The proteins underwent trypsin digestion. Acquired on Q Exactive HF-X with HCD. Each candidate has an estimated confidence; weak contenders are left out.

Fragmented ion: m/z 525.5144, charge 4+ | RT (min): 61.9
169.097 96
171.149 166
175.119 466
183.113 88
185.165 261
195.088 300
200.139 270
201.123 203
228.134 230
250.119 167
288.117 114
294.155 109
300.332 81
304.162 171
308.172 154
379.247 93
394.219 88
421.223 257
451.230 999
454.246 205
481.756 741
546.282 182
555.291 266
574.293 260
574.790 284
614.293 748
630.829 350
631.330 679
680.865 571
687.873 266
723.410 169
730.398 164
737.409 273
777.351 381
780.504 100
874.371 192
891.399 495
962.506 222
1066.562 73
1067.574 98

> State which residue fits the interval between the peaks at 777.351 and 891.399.
Gap: 114.048 | Match: asparagine (N) | Residue mass: 114.043

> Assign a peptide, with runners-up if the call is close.
HKQPALTADFVNYYFER
How sure: 0.99
Other candidates: none

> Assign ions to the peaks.
169.097 internal PA, 175.119 y1, 288.117 internal TAD, 304.162 y2, 394.219 b3, 451.230 y3, 481.756 b9(2+), 546.282 b10-H2O(2+), 555.291 b10(2+), 614.293 y4, 777.351 y5, 874.371 y6-NH3, 891.399 y6, 962.506 b9